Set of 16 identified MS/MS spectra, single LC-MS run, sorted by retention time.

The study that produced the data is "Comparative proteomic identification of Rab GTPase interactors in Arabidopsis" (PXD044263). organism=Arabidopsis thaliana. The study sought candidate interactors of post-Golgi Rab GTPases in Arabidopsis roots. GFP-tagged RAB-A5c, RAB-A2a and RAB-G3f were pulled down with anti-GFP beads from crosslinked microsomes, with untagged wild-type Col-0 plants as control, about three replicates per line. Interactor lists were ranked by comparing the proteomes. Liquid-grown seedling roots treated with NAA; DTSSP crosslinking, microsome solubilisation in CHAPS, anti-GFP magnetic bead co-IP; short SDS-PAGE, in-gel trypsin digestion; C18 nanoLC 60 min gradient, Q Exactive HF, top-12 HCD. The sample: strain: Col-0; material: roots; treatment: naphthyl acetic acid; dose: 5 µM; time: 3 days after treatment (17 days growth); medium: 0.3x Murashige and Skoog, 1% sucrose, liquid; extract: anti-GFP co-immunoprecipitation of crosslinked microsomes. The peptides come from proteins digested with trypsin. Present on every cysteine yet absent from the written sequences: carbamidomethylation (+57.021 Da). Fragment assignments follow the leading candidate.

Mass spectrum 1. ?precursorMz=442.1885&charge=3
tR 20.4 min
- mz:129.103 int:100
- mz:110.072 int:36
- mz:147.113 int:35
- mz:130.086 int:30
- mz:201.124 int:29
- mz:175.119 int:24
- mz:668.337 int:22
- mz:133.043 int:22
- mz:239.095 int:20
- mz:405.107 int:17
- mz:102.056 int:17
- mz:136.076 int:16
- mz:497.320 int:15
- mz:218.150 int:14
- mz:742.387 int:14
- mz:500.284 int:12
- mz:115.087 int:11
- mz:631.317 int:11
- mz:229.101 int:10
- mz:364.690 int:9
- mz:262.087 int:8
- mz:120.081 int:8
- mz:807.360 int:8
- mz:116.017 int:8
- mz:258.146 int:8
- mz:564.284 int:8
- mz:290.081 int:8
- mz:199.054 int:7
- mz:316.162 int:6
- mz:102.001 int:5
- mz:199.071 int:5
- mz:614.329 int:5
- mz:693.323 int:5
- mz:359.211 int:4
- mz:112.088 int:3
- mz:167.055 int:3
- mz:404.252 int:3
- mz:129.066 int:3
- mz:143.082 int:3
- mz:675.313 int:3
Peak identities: y1 +K = 147.113 | y3 +KE = 404.252 | y4 +C = 564.284 | y5 +E = 693.323 | y6 +N = 807.360 | b2 +CE = 290.081 | b3 +D = 405.107 | y1-H2O = 129.103 | y1-NH3 = 130.086 | y2-H2O = 258.146 | y5-H2O = 675.313 | a1 = 133.043 | a2 = 262.087 | imm E = 102.056
Top hit: CEDINECKEK 0.99
Modified residues: only the fixed ones; Cleavages seen: 7 of 9

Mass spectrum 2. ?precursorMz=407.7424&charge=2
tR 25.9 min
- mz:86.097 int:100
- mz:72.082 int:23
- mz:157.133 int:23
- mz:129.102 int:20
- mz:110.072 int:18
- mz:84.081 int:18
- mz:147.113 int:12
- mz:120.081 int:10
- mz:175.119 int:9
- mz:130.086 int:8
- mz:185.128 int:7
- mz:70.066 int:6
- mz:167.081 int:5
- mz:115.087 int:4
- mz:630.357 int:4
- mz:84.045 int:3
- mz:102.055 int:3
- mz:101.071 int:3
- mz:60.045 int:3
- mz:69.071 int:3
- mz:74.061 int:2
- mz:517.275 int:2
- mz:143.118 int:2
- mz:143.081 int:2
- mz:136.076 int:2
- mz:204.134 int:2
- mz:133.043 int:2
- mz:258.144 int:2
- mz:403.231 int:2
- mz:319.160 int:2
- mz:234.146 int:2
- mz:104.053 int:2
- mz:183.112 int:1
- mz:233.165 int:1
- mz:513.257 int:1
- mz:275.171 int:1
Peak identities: y1 +K = 147.113 | y2 +Q = 275.171 | y4 +GA = 403.231 | y5 +N = 517.275 | y6 +L = 630.357 | b2 +AL = 185.128 | y1-H2O = 129.102 | y1-NH3 = 130.086 | y2-NH3 = 258.144 | a2 = 157.133 | imm Q-NH3 = 84.045 | imm K-NH3 = 84.081 | imm L/I = 86.097 | imm Q = 101.071
Top hit: ALLNGAQK 0.99
Modified residues: none; Cleavages seen: 5 of 7

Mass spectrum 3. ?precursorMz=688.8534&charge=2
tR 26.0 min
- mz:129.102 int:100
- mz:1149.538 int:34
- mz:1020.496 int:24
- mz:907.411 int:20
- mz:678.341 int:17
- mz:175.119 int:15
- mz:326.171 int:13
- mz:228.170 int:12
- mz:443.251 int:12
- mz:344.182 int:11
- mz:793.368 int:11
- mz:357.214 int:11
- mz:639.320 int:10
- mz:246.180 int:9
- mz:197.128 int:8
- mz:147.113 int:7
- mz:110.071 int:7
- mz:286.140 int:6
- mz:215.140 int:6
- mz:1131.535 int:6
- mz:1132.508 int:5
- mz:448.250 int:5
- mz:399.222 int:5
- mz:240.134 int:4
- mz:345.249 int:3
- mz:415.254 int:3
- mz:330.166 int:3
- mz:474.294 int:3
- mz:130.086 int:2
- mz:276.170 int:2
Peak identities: y1 +R = 175.119 | y4 +TTA = 448.250 | y6 +TE = 678.341 | y7 +D = 793.368 | y8 +N = 907.411 | y9 +L = 1020.496 | y10 +E = 1149.538 | y11(2+) +K = 639.320 | b2 +VK = 228.170 | b3 +E = 357.214 | y10-NH3 = 1132.508
Top hit: VKELNDTETTAR 0.99
Modified residues: none; Cleavages seen: 8 of 11

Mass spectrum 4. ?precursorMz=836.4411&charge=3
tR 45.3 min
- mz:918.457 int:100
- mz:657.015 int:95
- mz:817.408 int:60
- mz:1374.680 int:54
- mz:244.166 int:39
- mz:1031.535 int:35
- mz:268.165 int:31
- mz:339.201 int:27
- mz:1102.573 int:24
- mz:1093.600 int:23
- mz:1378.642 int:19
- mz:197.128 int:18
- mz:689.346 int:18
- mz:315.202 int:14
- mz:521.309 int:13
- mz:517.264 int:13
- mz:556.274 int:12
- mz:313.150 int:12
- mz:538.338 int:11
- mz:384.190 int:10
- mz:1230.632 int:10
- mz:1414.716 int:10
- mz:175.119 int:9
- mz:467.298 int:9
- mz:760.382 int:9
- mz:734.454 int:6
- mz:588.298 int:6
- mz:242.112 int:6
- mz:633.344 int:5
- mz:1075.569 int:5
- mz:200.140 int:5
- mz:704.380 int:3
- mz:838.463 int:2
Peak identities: y2 +PK = 244.166 | y3 +A = 315.202 | y5 +SD = 517.264 | y6 +A = 588.298 | y7 +T = 689.346 | y8 +A = 760.382 | y9 +G = 817.408 | y10 +T = 918.457 | y11 +I = 1031.535 | y12 +A = 1102.573 | y14 +GA = 1230.632 | y16 +PS = 1414.716 | b2 +AK = 200.140 | b5 +PVA = 467.298 | b6 +A = 538.338 | b8 +PV = 734.454 | b12 = 1093.600 | b6-NH3 = 521.309 | PV internal = 197.128 | PSG internal = 242.112 | PVA internal = 268.165 | PSGA internal = 313.150 | PVAA internal = 339.201 | PSGAA internal = 384.190 | PVASSN internal = 556.274
Top hit: AKPVAAPVASSNPSGAAITGATASDAPK 0.99
Modified residues: none; Cleavages seen: 16 of 27

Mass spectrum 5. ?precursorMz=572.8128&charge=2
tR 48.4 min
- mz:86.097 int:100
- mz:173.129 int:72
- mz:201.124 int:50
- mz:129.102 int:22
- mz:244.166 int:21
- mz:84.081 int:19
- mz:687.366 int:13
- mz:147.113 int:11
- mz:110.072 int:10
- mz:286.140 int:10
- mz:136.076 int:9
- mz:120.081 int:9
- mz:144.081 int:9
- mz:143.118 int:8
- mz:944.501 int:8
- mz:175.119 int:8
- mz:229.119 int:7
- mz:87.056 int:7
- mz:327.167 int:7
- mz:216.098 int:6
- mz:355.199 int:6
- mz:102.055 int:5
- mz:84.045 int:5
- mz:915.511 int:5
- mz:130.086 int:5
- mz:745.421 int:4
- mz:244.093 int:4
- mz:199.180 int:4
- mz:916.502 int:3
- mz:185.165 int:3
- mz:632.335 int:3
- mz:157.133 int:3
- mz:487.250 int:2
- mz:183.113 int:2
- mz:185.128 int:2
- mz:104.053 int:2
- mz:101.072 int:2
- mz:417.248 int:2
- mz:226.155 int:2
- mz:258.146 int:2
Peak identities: y1 +K = 147.113 | y2 +P = 244.166 | y4 +NE = 487.250 | y6 +SL = 687.366 | y9 +SGI = 944.501 | b2 +SL = 201.124 | y1-H2O = 129.102 | y1-NH3 = 130.086 | y2-H2O = 226.155 | y3-H2O = 355.199 | b2-H2O = 183.113 | b4-H2O = 327.167 | a2 = 173.129 | NE-CO internal = 216.098 | NE internal = 244.093 | LSG internal = 258.146 | imm E-H2O = 84.045 | imm K-NH3 = 84.081 | imm L/I = 86.097 | imm N = 87.056 | imm E = 102.055
Top hit: SLSGISLNEPK 0.99
Modified residues: none; Cleavages seen: 5 of 10

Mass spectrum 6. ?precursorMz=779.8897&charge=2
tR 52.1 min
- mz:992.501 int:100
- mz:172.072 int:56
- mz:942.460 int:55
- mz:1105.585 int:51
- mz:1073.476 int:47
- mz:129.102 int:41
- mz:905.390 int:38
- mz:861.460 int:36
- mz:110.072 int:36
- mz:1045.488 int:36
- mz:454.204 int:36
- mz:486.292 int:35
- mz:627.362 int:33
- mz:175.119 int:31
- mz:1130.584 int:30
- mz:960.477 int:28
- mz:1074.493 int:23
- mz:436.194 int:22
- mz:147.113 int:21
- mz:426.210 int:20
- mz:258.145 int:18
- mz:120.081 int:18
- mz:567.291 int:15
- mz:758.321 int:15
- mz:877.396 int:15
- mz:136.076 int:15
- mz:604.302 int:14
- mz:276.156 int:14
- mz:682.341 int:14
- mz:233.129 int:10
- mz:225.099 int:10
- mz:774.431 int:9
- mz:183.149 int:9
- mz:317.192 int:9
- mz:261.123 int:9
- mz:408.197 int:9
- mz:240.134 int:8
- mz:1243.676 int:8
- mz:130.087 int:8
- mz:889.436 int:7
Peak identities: y1 +R = 175.119 | y6 = 627.362 | y7 +F = 774.431 | y8 +S = 861.460 | y9 +M = 992.501 | y10 +I = 1105.585 | b5 = 454.204 | b6 +I = 567.291 | b5-H2O = 436.194 | a5 = 426.210 | PAA internal = 240.134 | imm H = 110.072 | imm F = 120.081
Top hit: SAASHIMSFPAAVNR 0.90
Modified residues: none; Cleavages seen: 6 of 14
Further peaks fit a co-eluting peptide: KADIGIAVADATDAAR [z=2] - y3 = 317.192 | y6 = 604.302 | y9 = 889.436 | y10 = 960.477 | y12 = 1130.584

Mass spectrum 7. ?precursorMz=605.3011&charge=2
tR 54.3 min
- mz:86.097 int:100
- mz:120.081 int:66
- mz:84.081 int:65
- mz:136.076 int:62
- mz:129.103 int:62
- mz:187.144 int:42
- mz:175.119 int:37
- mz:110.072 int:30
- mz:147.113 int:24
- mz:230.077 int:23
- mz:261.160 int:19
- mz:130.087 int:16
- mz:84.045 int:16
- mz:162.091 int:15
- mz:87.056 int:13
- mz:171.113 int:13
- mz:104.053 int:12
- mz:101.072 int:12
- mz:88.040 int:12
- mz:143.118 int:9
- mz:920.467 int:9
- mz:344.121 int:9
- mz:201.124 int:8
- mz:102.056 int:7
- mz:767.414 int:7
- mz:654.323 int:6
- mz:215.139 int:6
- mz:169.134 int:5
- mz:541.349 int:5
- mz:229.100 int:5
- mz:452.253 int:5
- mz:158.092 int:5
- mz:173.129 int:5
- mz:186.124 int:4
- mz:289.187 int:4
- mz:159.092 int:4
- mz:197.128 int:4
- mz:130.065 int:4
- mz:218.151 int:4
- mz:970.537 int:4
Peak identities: y1 +K = 147.113 | y2 +A = 218.151 | y3 +A = 289.187 | y4 +Y = 452.253 | y6 +MA = 654.323 | y7 +I = 767.414 | b2 +DN = 230.077 | b3 +N = 344.121 | y1-H2O = 129.103 | y1-NH3 = 130.087 | y2-NH3 = 201.124 | a1 = 88.040 | imm K-NH3 = 84.081 | imm L/I = 86.097 | imm N = 87.056 | imm M = 104.053 | imm Y = 136.076
Top hit: DNNVIMAYAAK 0.99
Modified residues: none; Cleavages seen: 8 of 10

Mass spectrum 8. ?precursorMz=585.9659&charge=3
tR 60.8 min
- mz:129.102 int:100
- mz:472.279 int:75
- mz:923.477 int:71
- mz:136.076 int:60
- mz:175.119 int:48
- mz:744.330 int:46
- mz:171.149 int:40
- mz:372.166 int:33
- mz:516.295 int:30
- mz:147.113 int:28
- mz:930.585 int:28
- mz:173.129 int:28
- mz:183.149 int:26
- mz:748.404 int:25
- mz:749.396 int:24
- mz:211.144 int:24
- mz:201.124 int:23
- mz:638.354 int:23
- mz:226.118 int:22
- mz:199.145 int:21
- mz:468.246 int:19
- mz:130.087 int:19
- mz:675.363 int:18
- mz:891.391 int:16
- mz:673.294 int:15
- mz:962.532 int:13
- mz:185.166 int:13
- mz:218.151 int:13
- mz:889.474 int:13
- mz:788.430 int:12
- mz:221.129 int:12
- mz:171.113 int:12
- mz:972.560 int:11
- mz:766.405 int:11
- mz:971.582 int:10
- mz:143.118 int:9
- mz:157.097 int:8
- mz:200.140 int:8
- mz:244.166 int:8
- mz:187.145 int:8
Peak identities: y1 +K = 147.113 | y2 +A = 218.151 | y4 +SY = 468.246 | y6 +GL = 638.354 | y7 +Q = 766.405 | b3 +AYH = 372.166 | b6 +ATE = 673.294 | b7 +A = 744.330 | b8 +F = 891.391 | y1-H2O = 129.102 | y1-NH3 = 130.087 | y2-H2O = 200.140 | y2-NH3 = 201.124 | y7-H2O = 748.404 | imm Y = 136.076
Top hit: AYHATEAFVQGLSYAK 0.90
Modified residues: none; Cleavages seen: 9 of 15

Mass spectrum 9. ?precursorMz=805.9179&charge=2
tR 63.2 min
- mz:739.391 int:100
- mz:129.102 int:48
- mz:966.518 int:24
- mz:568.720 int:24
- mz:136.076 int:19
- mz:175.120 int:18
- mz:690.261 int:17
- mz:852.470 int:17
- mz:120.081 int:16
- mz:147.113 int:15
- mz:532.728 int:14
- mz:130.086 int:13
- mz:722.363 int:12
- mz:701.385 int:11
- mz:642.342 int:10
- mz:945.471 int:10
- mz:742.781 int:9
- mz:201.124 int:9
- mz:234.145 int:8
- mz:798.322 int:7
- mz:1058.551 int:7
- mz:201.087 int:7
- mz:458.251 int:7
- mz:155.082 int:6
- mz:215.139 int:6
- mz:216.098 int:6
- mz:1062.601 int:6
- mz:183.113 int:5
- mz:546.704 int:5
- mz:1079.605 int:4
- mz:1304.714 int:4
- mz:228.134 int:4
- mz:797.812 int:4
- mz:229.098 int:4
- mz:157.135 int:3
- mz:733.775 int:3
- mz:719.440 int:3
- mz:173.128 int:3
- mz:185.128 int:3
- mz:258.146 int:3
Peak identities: y1 +R = 175.120 | y3 +PW = 458.251 | y5 +PS = 642.342 | y6 +P = 739.391 | y7 +L = 852.470 | y8 +N = 966.518 | y9 +L = 1079.605 | y6-NH3 = 722.363
Top hit: TTTNNLNLPPSPWR 0.99
Modified residues: none; Cleavages seen: 7 of 13

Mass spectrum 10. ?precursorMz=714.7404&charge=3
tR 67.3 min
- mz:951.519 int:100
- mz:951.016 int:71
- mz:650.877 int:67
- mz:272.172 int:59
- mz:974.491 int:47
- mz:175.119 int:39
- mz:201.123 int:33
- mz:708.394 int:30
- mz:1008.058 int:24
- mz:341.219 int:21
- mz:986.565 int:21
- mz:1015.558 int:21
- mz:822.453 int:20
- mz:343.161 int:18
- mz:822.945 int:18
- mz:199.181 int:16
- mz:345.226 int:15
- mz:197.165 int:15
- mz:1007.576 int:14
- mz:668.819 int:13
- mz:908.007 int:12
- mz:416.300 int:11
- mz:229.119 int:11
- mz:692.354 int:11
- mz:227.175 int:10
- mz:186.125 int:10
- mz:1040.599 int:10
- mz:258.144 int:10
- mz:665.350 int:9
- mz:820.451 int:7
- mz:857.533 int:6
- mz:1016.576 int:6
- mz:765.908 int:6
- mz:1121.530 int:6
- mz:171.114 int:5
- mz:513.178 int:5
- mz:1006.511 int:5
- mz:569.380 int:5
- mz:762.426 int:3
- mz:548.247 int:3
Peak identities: y1 +R = 175.119 | y5 = 569.380 | y12(2+) = 650.877 | y13(2+) +D = 708.394 | y14(2+) +D = 765.908 | y15(2+) +L = 822.453 | y18(2+) +SGI = 951.016 | y19(2+) +I = 1007.576 | y9-NH3 = 1040.599 | ISG internal = 258.144 | y18(2+) isotope = 951.519
Top hit: KISGILDDGSVGFRQPLLAR 0.90
Modified residues: none; Cleavages seen: 8 of 19

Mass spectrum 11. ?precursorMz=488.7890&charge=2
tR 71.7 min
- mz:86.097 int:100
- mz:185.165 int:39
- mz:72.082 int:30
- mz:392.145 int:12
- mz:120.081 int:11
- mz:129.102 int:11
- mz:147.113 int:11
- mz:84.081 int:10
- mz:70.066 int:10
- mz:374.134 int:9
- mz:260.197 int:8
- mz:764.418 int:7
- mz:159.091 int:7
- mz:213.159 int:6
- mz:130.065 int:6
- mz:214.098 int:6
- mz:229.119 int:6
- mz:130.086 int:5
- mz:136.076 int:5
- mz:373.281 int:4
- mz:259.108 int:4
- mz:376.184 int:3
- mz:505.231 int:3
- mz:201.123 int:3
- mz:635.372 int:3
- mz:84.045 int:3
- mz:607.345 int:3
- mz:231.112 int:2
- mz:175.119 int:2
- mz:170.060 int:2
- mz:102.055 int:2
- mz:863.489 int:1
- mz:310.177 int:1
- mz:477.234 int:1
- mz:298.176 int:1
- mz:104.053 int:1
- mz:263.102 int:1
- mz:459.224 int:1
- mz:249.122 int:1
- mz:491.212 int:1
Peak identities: y1 +K = 147.113 | y2 +L = 260.197 | y3 +L = 373.281 | y5 +FD = 635.372 | y6 +E = 764.418 | y7 +V = 863.489 | b2 +LV = 213.159 | y1-H2O = 129.102 | y1-NH3 = 130.086 | a2 = 185.165 | VE-CO internal = 201.123 | VE internal = 229.119 | FD internal = 263.102 | EFD-H2O internal = 374.134 | VEF internal = 376.184 | EFD internal = 392.145 | VEFD internal = 491.212 | EFDL internal = 505.231 | imm V = 72.082 | imm E-H2O = 84.045 | imm K-NH3 = 84.081 | imm L/I = 86.097 | imm E = 102.055 | imm F = 120.081
Top hit: LVEFDLLK 0.99
Modified residues: none; Cleavages seen: 6 of 7

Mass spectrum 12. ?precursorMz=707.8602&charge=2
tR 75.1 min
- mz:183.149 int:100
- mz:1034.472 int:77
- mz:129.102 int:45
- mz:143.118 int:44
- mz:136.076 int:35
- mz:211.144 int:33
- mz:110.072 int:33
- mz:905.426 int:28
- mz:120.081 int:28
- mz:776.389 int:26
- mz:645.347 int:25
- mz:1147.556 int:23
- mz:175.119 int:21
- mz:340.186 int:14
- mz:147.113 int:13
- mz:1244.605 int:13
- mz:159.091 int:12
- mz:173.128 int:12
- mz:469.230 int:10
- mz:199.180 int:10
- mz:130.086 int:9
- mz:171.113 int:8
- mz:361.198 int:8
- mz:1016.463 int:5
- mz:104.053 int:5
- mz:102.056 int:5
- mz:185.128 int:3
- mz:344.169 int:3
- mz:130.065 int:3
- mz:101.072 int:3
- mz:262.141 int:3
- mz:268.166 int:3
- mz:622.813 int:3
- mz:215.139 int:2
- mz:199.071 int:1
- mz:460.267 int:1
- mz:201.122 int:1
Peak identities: y1 +R = 175.119 | y2 +W = 361.198 | y3 +V = 460.267 | y5 +GQ = 645.347 | y6 +M = 776.389 | y7 +E = 905.426 | y8 +E = 1034.472 | y9 +I = 1147.556 | y10 +P = 1244.605 | y10(2+) = 622.813 | b2 +GI = 171.113 | b3 +P = 268.166 | y2-NH3 = 344.169 | y8-H2O = 1016.463 | a2 = 143.118 | IP-CO internal = 183.149 | IP internal = 211.144 | PIE internal = 340.186 | PIEE internal = 469.230 | imm Q = 101.072 | imm E = 102.056 | imm M = 104.053 | imm W = 159.091
Top hit: GIPIEEMGQVWR 0.99
Modified residues: none; Cleavages seen: 9 of 11; Source protein: Sugar transport protein 1 (STP1, P23586); Location: 479-490; Taxon: Arabidopsis thaliana

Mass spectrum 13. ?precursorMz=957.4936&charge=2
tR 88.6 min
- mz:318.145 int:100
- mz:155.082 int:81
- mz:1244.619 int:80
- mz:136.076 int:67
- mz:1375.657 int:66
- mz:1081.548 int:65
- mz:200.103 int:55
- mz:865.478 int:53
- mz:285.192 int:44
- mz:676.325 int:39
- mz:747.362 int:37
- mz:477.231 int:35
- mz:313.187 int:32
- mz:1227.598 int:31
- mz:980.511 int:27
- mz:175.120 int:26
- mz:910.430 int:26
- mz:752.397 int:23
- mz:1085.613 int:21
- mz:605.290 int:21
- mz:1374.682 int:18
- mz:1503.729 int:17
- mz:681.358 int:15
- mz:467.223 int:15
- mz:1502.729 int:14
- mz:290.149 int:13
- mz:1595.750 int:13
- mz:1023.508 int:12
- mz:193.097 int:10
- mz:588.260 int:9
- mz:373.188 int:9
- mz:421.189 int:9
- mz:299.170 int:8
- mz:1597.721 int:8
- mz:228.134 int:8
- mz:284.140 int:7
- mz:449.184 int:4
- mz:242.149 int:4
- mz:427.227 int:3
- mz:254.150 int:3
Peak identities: y4 = 477.231 | y5 +Q = 605.290 | y6 +A = 676.325 | y7 +A = 747.362 | y8 +Y = 910.430 | y9 +L = 1023.508 | y11 +GF = 1227.598 | y12 +F = 1374.682 | y14 +GA = 1502.729 | b3 +AGA = 200.103 | b4 +I = 313.187 | y5-NH3 = 588.260 | a4 = 285.192 | VGA internal = 228.134 | GAI internal = 242.149 | imm Y = 136.076 | y14 isotope = 1503.729
Top hit: AGAIVGAFGFLYAAQSQDK 0.99
Modified residues: none; Cleavages seen: 11 of 18
Further peaks fit a co-eluting peptide: GYPGYMYTDLATIYER [z=2] - y1 = 175.120 | b3 = 318.145 | y3 = 467.223 | y5 = 681.358 | y6 = 752.397 | y7 = 865.478 | y8 = 980.511 | y9 = 1081.548 | y10 = 1244.619 | y11 = 1375.657 | y13 = 1595.750

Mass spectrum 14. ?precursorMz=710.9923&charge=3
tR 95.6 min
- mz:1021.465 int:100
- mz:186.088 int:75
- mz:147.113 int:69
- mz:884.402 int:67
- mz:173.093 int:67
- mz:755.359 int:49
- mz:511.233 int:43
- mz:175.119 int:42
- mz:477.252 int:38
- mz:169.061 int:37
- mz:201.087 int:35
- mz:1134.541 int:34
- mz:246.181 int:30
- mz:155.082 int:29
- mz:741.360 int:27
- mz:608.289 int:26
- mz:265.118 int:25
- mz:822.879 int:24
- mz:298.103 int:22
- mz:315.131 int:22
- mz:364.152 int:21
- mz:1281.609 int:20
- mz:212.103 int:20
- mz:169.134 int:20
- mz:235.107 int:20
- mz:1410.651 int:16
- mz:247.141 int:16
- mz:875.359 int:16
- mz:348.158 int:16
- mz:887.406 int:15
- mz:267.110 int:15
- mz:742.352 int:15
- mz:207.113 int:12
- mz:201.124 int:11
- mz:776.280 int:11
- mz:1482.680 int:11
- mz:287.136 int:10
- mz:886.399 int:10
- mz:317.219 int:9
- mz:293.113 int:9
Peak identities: y1 +K = 147.113 | y2 +V = 246.181 | y3 +A = 317.219 | y4 +C = 477.252 | y5 +M = 608.289 | y6 +F = 755.359 | y7 +E = 884.402 | y8 +H = 1021.465 | y8(2+) = 511.233 | y9 +L = 1134.541 | y10 +F = 1281.609 | y11 +E = 1410.651 | y12(2+) +A = 741.360 | y13(2+) +Y = 822.879 | y14(2+) +E = 887.406 | b2 +AT = 173.093 | b2-H2O = 155.082 | b3-H2O = 212.103 | GQ internal = 186.088 | AE internal = 201.087 | YA-CO internal = 207.113 | YA internal = 235.107 | EY-CO internal = 265.118 | HE internal = 267.110 | TGQ internal = 287.136 | EY internal = 293.113 | GQE internal = 315.131 | AEF internal = 348.158 | EYA internal = 364.152
Top hit: ATGQEYAEFLHEFMCAVK 0.99
Modified residues: only the fixed ones; Cleavages seen: 15 of 17; Source protein: NADP-dependent malic enzyme 2 (NADP-ME2, Q9LYG3); Location: 250-267; Taxon: Arabidopsis thaliana

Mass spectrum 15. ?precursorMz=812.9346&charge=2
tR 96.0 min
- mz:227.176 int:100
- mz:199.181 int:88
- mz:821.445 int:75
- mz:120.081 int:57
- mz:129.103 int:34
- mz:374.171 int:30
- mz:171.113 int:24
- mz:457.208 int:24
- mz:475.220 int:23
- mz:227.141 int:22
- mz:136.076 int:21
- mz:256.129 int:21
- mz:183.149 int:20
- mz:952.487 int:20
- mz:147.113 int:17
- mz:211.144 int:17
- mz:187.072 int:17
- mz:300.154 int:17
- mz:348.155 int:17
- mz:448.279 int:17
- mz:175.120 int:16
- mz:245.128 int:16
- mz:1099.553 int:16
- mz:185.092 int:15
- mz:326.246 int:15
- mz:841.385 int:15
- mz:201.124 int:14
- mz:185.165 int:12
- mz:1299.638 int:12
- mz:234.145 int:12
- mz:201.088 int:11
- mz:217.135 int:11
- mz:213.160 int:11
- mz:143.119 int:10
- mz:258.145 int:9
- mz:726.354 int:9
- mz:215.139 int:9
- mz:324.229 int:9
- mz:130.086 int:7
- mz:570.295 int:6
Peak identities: y1 +K = 147.113 | y2 +S = 234.145 | y4 +TL = 448.279 | y7 +PFE = 821.445 | y8 +M = 952.487 | y9 +F = 1099.553 | y11 +AE = 1299.638 | b2 +LL = 227.176 | b3 +V = 326.246 | y1-H2O = 129.103 | y1-NH3 = 130.086 | a2 = 199.181 | VA-CO internal = 143.119 | VA internal = 171.113 | LV-CO internal = 185.165 | AE internal = 201.088 | LS internal = 201.124 | LV internal = 213.160 | TL internal = 215.139 | PF-CO internal = 217.135 | PF internal = 245.128 | VAE internal = 300.154 | AEF internal = 348.155 | PFE internal = 374.171 | PFET internal = 475.220 | imm F = 120.081
Top hit: LLVAEFMPFETLSK 0.99
Modified residues: none; Cleavages seen: 8 of 13

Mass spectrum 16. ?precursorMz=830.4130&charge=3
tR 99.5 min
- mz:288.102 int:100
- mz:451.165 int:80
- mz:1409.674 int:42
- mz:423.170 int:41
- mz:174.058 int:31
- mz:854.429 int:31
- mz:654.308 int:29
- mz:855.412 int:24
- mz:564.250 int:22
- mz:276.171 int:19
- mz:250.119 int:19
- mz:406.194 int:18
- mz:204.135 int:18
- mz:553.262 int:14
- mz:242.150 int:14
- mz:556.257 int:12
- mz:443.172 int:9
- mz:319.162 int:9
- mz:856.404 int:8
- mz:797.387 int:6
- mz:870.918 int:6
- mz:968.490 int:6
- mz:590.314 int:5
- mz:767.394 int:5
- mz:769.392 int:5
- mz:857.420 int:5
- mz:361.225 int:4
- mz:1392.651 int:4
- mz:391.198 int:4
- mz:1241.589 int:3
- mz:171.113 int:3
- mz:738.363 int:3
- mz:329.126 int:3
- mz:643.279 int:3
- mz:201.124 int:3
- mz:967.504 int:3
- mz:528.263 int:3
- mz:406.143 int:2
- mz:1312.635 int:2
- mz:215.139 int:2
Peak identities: y2 +GK = 204.135 | y3 +D = 319.162 | y4 +S = 406.194 | y5 +F = 553.262 | y6 +T = 654.308 | y7 +I = 767.394 | y8 +S = 854.429 | y9 +I = 967.504 | y11 +CN = 1241.589 | y12 +A = 1312.635 | y13 +P = 1409.674 | y14(2+) +K = 769.392 | b1 +(+42.01)-M = 174.058 | b2 +N = 288.102 | b3 +Y = 451.165 | b4 +L = 564.250 | y13-NH3 = 1392.651 | a3 = 423.170 | LG internal = 171.113 | IS internal = 201.124 | IT internal = 215.139 | LGA internal = 242.150 | FK internal = 276.171 | PAC internal = 329.126 | NYL internal = 391.198 | PACN internal = 443.172 | PACNI internal = 556.257
Top hit: (+42.01)-MNYLLGAFKPACNISITFSDGK 0.99
Modified residues: acetylation on the N-terminus; Cleavages seen: 16 of 21